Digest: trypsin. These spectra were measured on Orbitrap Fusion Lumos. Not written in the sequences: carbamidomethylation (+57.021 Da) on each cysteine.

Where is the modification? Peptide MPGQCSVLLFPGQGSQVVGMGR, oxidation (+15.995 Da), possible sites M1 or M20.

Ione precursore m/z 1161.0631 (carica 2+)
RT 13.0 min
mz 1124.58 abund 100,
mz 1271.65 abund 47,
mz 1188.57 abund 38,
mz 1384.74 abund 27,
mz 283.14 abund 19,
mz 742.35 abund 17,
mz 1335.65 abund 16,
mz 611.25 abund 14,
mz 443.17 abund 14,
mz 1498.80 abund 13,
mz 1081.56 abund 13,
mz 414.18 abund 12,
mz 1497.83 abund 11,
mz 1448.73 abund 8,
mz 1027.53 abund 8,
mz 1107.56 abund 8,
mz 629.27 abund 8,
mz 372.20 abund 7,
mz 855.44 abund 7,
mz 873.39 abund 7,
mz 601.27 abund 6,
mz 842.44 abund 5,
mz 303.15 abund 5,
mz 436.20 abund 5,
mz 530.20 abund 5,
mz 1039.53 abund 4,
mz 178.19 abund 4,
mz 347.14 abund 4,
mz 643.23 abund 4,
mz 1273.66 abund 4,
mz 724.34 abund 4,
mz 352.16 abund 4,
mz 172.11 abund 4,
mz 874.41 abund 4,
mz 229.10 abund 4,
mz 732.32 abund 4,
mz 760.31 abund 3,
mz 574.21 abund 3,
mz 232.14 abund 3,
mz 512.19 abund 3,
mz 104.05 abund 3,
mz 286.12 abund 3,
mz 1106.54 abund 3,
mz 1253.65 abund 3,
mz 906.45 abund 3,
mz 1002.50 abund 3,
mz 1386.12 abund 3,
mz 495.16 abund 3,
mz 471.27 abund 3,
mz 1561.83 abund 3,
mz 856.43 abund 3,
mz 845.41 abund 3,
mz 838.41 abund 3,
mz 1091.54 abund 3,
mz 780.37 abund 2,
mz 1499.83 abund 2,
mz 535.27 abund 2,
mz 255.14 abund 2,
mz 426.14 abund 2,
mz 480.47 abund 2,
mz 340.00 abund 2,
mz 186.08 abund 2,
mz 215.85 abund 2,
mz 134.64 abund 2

The peptide is MPGQCSVLLFPGQGSQVVGM(+15.99)GR; the site is M20. There is a fit between b4 at 414.18, y12 at 1188.57 and y13 at 1335.65 and M20, and none between b4 at 414.18, y12 at 1188.57 and y13 at 1335.65 and M1.

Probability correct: 99%
Interpreted peaks:
* 104.05 = Imm-M
* 229.10 = b2
* 232.14 = y2
* 283.14 = int PGQ
* 286.12 = b3
* 347.14 = int CSV
* 372.20 = y4-CH4SO
* 414.18 = b4
* 436.20 = y4
* 443.17 = int PGQC
* 471.27 = y5-CH4SO
* 530.20 = int PGQCS
* 535.27 = y5
* 574.21 = b5
* 629.27 = int PGQCSV
* 643.23 = b6-H2O
* 732.32 = a7
* 760.31 = b7
* 873.39 = b8
* 906.45 = y9
* 1027.53 = y11-CH4SO
* 1091.54 = y11
* 1124.58 = y12-CH4SO
* 1188.57 = y12
* 1271.65 = y13-CH4SO
* 1335.65 = y13
* 1384.74 = y14-CH4SO
* 1448.73 = y14
* 1497.83 = y15-CH4SO
* 1561.83 = y15